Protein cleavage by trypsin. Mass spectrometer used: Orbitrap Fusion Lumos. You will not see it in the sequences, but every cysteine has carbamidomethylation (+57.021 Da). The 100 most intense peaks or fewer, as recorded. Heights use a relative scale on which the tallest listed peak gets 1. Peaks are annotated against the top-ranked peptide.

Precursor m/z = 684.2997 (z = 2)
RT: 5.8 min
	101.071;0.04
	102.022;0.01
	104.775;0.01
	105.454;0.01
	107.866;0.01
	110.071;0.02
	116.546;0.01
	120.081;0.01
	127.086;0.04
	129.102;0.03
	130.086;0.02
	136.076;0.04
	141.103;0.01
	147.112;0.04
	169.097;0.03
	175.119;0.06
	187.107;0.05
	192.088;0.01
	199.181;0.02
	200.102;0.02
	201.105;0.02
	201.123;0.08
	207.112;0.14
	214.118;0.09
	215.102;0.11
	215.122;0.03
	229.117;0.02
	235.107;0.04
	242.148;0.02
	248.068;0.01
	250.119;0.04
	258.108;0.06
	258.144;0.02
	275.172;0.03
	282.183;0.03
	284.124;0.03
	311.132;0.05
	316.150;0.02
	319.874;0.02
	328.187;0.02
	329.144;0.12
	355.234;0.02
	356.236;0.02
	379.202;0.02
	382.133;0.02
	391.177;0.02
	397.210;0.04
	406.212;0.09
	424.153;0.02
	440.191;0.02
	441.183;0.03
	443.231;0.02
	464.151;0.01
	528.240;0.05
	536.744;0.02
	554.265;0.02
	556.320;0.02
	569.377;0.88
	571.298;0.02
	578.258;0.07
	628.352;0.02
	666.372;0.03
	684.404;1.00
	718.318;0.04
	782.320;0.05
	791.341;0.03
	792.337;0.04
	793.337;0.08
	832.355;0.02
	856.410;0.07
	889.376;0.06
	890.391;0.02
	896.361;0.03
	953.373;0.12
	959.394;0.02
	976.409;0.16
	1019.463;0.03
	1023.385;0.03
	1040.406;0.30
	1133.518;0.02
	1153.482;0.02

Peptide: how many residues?
14 residues.

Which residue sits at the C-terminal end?
K = lysine.

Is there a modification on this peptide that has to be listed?
Yes, report oxidation on M8.

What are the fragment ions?
129.102 = y1-H2O; 130.086 = y1-NH3; 147.112 = y1; 187.107 = a2; 201.123 = y2-NH3; 215.102 = b2; 258.144 = y3-NH3; 275.172 = y3; 316.150 = internal DIS; 328.187 = b3; 397.210 = b4-H2O; 406.212 = y4; 578.258 = y6; 718.318 = y8-CH4SO; 782.320 = y8; 832.355 = y9-CH4SO; 889.376 = y10-CH4SO; 896.361 = y9; 953.373 = y10; 976.409 = y11-CH4SO; 1023.385 = y11-NH3; 1040.406 = y11; 1153.482 = y12

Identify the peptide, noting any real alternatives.
VDISGNGM(ox)GDMGAK
Conf.: 99%